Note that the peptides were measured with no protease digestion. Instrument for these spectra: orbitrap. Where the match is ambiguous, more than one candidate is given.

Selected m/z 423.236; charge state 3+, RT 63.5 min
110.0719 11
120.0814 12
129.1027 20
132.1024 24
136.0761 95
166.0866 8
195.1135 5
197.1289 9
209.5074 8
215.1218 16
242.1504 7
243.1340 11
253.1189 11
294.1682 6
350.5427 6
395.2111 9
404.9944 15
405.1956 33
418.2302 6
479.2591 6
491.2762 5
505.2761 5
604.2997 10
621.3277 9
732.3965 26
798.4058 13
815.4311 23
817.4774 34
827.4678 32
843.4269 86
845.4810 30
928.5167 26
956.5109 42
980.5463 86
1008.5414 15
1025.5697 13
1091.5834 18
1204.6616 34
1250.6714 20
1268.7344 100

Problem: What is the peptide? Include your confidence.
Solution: HRFYKLYQL 99%

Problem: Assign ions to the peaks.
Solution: 110.0719 [H immonium] | 120.0814 [F immonium] | 132.1024 [y1] | 136.0761 [Y immonium] | 242.1504 [y2-H2O] | 243.1340 [y2-NH3] | 294.1682 [b2] | 479.2591 [y7-NH3++] | 604.2997 [b4] | 732.3965 [b5] | 827.4678 [y6] | 845.4810 [b6] | 980.5463 [a7] | 1008.5414 [b7]

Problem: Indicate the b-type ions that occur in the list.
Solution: b2, b4, b5, b6 and b7.